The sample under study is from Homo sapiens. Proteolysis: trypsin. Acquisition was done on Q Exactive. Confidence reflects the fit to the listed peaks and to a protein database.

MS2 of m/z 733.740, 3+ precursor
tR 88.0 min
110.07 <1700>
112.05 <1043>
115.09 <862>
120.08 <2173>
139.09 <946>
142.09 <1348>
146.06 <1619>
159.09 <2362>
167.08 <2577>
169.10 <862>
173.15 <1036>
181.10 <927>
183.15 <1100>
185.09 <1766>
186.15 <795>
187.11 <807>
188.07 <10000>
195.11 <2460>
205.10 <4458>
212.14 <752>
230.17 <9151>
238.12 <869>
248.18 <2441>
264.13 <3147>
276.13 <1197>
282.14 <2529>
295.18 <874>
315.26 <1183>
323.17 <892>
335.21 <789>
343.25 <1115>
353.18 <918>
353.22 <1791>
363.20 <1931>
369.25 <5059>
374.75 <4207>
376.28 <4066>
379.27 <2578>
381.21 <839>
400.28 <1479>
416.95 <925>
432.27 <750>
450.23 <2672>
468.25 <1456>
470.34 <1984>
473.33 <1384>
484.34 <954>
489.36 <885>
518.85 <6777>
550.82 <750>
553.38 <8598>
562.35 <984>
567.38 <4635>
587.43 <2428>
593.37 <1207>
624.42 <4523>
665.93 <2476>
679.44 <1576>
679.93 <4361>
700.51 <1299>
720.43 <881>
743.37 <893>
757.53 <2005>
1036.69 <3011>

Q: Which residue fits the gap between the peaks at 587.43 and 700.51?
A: The gap is 113.08, which matches leucine or isoleucine (L/I), residue mass 113.08.

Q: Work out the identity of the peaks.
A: 205.10 -> y1 | 276.13 -> y2 | 743.37 -> y7 | 587.43 -> b1 | 700.51 -> b2 | 757.53 -> b3 | 379.27 -> b3 2+ | 484.34 -> b5 2+ | 1036.69 -> b6-H3PO4 | 518.85 -> b6-H3PO4 2+ | 567.38 -> b7-H3PO4 2+ | 679.93 -> b9-H3PO4 2+ | 264.13 -> int PPS-H2O | 282.14 -> int PPS | 323.17 -> int PPQ | 381.21 -> int PPSV | 468.25 -> int PPSVS | 159.09 -> imm. W | 230.17 -> cleaved tag

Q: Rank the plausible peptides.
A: (tmt)-K(tmt)LGPIS(ph)PPQPPSVSAW (0.99)

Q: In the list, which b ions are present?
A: b1, b2, b3 and b5.

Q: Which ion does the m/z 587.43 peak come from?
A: The ion observed at m/z 587.43 is b1. It represents the first residue (K), charge 1+.

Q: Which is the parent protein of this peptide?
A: Protein PRRC2C (PRRC2C, Q9Y520), residues 2008 to 2023.

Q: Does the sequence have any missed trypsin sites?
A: After K1; 1 in total.